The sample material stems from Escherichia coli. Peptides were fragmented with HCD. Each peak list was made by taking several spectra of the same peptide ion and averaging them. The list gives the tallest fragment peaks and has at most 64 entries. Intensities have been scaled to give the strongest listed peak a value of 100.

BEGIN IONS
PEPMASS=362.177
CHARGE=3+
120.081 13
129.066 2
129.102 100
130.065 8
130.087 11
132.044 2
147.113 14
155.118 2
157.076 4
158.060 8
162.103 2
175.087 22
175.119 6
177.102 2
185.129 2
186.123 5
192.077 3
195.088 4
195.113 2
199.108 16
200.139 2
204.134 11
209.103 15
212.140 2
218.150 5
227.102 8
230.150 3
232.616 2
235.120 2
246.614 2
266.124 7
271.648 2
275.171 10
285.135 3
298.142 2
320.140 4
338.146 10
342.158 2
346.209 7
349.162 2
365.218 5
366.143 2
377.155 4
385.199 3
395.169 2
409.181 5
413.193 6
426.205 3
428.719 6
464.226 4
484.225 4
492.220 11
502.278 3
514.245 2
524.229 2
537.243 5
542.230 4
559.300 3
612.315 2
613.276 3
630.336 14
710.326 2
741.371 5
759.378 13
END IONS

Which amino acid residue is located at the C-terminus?
Lysine, i.e. K.

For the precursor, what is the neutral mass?
1083.509 Da, from (m/z − 1.00728) × 3.

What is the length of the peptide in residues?
The peptide is 10 residues long.

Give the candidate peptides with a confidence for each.
AHEAQW(+15.99)AAGK [0.99]

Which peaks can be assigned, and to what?
147.113 y1
204.134 y2
275.171 y3
346.209 y4
209.103 b2
338.146 b3
409.181 b4
537.243 b5
129.102 y1-H2O
130.087 y1-NH3
186.123 y2-H2O

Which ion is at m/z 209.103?
m/z 209.103 is labelled b2, which refers to the first 2 residues (AH), charge 1+.

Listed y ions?
y1, y2, y3 and y4.

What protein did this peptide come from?
Hydrogenase-1 large chain (hyaB, P0ACD8), residues 456 to 465.

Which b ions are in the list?
b2, b3, b4 and b5.